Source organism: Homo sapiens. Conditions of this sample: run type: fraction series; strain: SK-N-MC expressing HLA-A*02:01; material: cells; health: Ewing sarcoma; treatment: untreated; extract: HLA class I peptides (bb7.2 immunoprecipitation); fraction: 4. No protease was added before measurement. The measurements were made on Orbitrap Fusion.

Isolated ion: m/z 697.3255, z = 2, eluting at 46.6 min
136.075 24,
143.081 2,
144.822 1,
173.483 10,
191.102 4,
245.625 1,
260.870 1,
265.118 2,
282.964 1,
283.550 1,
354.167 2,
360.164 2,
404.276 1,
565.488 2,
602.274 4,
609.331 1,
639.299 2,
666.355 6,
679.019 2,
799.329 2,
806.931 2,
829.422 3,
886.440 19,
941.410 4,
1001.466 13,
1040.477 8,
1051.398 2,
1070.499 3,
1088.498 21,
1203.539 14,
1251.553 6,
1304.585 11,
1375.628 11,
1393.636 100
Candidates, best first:
1. AAYSDGYGRVYTA: secure, 99%
Chemical formula: C62H88N16O21 | Calculated mass: 1392.6310 Da | Bonds covered: 11 of 12 | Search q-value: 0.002 | Organism: Homo sapiens | Residues the ladder does not order: none
Marked peaks: y2 191.102, y3 354.167, y5 609.331, y6 666.355, y7 829.422, y8 886.440, y9 1001.466, y10 1088.498, y11 1251.553, b2 143.081, b9 941.410, b10 1040.477, b11 1203.539, b11 2+ 602.274, b12 1304.585, parent 1393.636, int. YT 265.118, immonium Y 136.075